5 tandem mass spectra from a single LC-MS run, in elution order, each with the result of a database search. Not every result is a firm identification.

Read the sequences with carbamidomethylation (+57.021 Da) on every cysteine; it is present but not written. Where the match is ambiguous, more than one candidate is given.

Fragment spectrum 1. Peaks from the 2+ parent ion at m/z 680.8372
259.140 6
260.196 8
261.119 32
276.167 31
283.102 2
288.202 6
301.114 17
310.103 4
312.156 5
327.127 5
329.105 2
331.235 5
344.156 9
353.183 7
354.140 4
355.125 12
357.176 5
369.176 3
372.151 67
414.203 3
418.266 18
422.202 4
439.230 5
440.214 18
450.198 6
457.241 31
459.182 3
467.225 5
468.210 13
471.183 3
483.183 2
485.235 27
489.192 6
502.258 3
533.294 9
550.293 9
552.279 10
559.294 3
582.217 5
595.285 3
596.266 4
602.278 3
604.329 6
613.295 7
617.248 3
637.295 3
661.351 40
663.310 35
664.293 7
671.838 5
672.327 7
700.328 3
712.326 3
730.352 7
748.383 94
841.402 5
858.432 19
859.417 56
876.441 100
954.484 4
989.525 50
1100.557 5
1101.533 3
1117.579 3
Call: AGDQIQSGADASIK
Probability correct: 75%
Observed mass: 1359.660 Da
Assigned peaks:
y2: 260.196
int(GDQ): 301.114
a4: 344.156
b4-H2O: 354.140
b4-NH3: 355.125
int(DQI): 357.176
b4: 372.151
y4: 418.266
a5: 457.241
b5-H2O: 467.225
b5-NH3: 468.210
b5: 485.235
y5: 533.294
y11-H2O^2+: 550.293
y11^2+: 559.294
b6-H2O: 595.285
b6-NH3: 596.266
y6: 604.329
b6: 613.295
y7: 661.351
precursor-H2O^2+: 671.838
precursor-NH3^2+: 672.327
b7: 700.328
y8: 748.383
y9-H2O: 858.432
y9-NH3: 859.417
y9: 876.441
y10: 989.525
y11-NH3: 1100.557
y11: 1117.579

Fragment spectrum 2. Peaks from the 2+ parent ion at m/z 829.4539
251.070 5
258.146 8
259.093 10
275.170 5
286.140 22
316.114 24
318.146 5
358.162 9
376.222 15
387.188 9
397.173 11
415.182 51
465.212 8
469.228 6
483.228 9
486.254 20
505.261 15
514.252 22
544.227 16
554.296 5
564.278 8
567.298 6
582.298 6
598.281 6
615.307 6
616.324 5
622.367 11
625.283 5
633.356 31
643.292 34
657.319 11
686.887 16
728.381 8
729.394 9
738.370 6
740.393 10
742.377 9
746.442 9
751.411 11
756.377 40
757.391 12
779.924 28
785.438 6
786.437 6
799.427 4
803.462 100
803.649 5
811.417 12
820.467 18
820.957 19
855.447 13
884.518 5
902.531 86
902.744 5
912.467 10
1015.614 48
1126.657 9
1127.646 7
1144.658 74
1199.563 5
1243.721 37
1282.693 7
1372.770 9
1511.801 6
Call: not identified
Observed mass: 1656.893 Da

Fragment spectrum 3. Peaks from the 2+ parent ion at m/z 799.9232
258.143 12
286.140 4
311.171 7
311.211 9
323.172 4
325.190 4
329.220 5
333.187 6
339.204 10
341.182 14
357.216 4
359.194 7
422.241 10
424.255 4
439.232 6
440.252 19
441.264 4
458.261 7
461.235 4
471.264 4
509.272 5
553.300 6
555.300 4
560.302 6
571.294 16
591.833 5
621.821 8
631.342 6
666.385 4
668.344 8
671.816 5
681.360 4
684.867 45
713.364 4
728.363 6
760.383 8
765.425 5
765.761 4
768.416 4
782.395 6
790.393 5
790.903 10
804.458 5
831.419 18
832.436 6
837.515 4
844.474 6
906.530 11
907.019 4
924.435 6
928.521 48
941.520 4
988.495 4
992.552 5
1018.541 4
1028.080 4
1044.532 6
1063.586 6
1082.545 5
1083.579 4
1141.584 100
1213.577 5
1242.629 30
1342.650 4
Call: VGTVTPNVAEAVQN[Deamidated]AK
Probability correct: 85%
Also possible: VGTVTPNVAEAVQ[Deamidated]NAK (prob. 15%)
Precursor mass error: +0.4 ppm
Observed mass: 1597.832 Da
Assigned peaks (first sequence):
b3: 258.143
int(PNV): 311.171
a4: 329.220
b4-H2O: 339.204
b4: 357.216
int(GTVT): 359.194
b5-H2O: 440.252
b5: 458.261
y4: 461.235
y5: 560.302
y11^2+: 571.294
y12^2+: 621.821
y6: 631.342
y14-NH3^2+: 713.364
y7: 760.383
b8: 768.416
y8: 831.419
y10: 1044.532
y11: 1141.584
y12: 1242.629

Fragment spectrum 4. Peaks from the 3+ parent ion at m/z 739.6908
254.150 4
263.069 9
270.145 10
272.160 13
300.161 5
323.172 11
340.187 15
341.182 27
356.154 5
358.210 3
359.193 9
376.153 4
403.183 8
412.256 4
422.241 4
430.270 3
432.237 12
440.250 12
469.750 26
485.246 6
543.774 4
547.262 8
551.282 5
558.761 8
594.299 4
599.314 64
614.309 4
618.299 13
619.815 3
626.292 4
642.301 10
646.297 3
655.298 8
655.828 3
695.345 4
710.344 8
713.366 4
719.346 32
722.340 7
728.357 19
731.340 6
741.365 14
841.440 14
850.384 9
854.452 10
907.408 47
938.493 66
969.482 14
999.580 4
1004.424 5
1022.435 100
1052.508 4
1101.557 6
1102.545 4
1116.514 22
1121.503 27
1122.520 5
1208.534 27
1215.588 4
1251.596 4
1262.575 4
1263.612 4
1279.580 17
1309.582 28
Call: GQFGH[Oxidation]VVIDM[Oxidation]YPLEPGSNPK
Probability correct: 65%
Observed mass: 2216.051 Da
Assigned peaks:
int(DM[Oxidation]): 263.069
y6^2+: 300.161
int(PLE): 340.187
y3-NH3: 341.182
int(PGSN): 356.154
y3: 358.210
int(IDM[Oxidation]): 376.153
y9^2+: 469.750
b9^2+: 485.246
y10^2+: 551.282
b10^2+: 558.761
y6: 599.314
b6: 642.301
y7-H2O: 710.344
y7: 728.357
b7: 741.365
y8: 841.440
b8: 854.452
y9: 938.493
b9: 969.482
y10: 1101.557
b10: 1116.514
b11: 1279.580

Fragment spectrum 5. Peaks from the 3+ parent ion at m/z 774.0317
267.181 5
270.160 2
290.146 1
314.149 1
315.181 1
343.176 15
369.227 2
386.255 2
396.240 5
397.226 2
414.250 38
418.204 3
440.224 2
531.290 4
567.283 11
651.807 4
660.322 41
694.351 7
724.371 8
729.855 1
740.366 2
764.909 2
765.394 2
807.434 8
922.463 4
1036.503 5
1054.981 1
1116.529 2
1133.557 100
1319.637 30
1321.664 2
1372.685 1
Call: unassigned
Observed mass: 2319.073 Da

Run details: Proteins were cut into peptides with trypsin. Acquired on Orbitrap Exploris 480 with HCD.